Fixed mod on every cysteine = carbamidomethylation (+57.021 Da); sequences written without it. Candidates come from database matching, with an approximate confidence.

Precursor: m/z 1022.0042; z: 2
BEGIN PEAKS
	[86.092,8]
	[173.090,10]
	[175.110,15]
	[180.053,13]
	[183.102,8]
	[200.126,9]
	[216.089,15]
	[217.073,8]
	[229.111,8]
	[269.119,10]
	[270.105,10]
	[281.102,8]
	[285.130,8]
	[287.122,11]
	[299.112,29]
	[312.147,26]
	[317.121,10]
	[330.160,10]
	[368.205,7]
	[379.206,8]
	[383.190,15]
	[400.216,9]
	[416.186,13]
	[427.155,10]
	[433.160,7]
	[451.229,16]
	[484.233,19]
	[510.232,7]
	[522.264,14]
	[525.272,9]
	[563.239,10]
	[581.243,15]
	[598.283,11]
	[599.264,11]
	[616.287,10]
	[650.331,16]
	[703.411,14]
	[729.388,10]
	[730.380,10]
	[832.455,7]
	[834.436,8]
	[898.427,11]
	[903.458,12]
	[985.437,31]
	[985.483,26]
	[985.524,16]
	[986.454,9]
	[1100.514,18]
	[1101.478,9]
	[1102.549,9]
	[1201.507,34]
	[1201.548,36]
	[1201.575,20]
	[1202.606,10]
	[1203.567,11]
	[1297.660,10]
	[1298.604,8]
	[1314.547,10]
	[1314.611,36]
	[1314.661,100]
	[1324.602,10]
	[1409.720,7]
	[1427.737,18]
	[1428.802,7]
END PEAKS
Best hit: LDTATNILTDSFTQAFER
ID confidence: 99%
Other candidates: none found
PTMs: none
Formula: C89H139N23O32
Theoretical neutral mass: 2041.9956 Da
Share of listed intensity explained: 32%
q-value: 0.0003
Annotated peaks:
ion	m/z
y10+	1201.548
y11+	1314.611
y8+	985.483
b5-H2O+	484.233
y9+	1100.514
y12+	1427.737
y5+	650.331
y3+	451.229
b4-H2O+	383.190
y4+	522.264
b6-H2O+	598.283
y7+	898.427
b6-NH3+	599.264
b3+	330.160
b7+	729.388
b6+	616.287
int. ATNI	400.216
y12-H2O+	1409.720

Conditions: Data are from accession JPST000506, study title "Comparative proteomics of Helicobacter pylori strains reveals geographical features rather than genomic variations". Bacterial cell lysates digested with trypsin, with phosphopeptide analysis; LC-MS/MS on Q Exactive and TripleTOF 5600 instruments. Sample details: organism: Helicobacter pylori. Proteins were digested with trypsin.